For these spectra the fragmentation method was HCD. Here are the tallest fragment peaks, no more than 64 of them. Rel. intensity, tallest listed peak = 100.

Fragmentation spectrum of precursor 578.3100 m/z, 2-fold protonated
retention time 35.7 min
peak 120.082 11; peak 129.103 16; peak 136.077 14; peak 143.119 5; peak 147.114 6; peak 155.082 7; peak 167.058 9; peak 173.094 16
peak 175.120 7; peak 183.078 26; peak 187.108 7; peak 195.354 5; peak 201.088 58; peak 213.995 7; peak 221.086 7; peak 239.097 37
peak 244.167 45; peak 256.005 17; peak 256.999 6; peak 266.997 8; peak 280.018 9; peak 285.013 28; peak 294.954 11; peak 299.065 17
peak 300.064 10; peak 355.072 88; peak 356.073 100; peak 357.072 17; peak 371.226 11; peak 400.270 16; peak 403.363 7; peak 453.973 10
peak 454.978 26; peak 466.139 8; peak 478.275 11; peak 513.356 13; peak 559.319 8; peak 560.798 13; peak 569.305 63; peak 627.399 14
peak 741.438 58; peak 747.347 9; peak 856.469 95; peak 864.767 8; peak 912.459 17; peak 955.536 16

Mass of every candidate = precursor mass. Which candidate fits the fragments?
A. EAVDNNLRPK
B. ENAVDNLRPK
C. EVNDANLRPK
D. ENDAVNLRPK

A, that is, EAVDNNLRPK. Totals of matched b and y ions: 12 for A, 6 for B, 6 for C and 6 for D.

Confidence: 0.90
Peaks accounted for: 147.114 y1, 244.167 y2, 400.270 y3, 513.356 y4, 627.399 y5, 741.438 y6, 371.226 y6 2+, 856.469 y7, 955.536 y8, 478.275 y8 2+, 201.088 b2, 912.459 b8, 129.103 y1-H2O, 183.078 b2-H2O, 173.094 a2, 569.305 precursor-H2O 2+